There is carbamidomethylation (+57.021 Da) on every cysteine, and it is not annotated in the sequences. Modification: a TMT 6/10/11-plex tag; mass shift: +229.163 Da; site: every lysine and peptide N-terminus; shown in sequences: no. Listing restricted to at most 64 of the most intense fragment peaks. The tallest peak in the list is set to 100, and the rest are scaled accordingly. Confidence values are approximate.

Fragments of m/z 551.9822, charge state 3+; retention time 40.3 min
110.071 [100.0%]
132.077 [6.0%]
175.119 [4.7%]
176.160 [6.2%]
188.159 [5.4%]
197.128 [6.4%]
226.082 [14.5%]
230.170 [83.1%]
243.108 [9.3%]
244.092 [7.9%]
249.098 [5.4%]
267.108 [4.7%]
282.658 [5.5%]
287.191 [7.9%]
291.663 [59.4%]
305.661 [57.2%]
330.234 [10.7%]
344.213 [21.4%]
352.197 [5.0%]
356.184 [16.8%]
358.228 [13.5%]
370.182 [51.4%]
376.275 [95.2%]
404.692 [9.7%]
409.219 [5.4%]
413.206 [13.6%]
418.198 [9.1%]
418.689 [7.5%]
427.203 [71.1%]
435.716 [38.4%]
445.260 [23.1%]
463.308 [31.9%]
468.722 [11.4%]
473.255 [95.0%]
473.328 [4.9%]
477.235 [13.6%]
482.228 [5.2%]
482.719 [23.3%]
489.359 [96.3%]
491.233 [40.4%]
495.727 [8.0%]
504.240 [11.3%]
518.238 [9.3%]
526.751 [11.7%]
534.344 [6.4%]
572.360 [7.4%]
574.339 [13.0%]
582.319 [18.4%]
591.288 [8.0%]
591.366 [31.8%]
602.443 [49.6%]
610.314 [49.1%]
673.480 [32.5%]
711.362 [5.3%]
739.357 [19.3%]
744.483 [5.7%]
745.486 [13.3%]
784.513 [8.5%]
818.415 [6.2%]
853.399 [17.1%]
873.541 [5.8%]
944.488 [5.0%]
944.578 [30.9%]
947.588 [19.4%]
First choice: NQ[Deamidated]HENQAILK
Chance of being right: 98%
Modified residues: deamidation on Q2 | Formula: C66[13C]8H122N18[15N]2O22 | Theoretical neutral mass: 1652.9252 Da | Precursor error: -0.2 ppm | Share of listed intensity explained: 70% | Backbone bonds with an ion: 9 of 9 | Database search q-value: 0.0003 | Source protein: Large ribosomal subunit protein eL33 (RpL35A, Q9VNB9) | Protein positions: 65-74 | Neutral mass: 1652.925 Da
Matched peaks:
* 110.07 = immonium H
* 489.36 = y2
* 376.28 = y1
* 473.26 = b2
* 230.17 = tag ion
* 427.20 = b5^2+
* 305.66 = b3^2+
* 370.18 = b4^2+
* 602.44 = y3
* 610.31 = b3
* 491.23 = b6^2+
* 673.48 = y4
* 482.72 = b6-NH3^2+
* 445.26 = a2
* 344.21 = b1
* 739.36 = b4
* 582.32 = a3
* 853.40 = b5
* 226.08 = EN-H2O internal
* 526.75 = b7^2+
* 243.11 = NQ internal
* 518.24 = b7-NH3^2+
* 418.20 = b5-H2O^2+
* 784.51 = y5-NH3
* 244.09 = EN internal
* 418.69 = b5-NH3^2+
* 711.36 = a4
* 482.23 = b6-H2O^2+
* 267.11 = Q[Deamidated]H internal

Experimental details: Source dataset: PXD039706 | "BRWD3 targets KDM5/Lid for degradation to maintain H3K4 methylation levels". This one is from Drosophila melanogaster. The sample: material: embryos; time: 18-24 h after egg laying; extract: anti-HA immunoprecipitation; mixed conditions: BRWD3-HA IP and Oregon-R control IP, 3 replicates each. Proteins were cut into peptides with trypsin. Peptides were fragmented with HCD and the spectra were recorded on Orbitrap Fusion.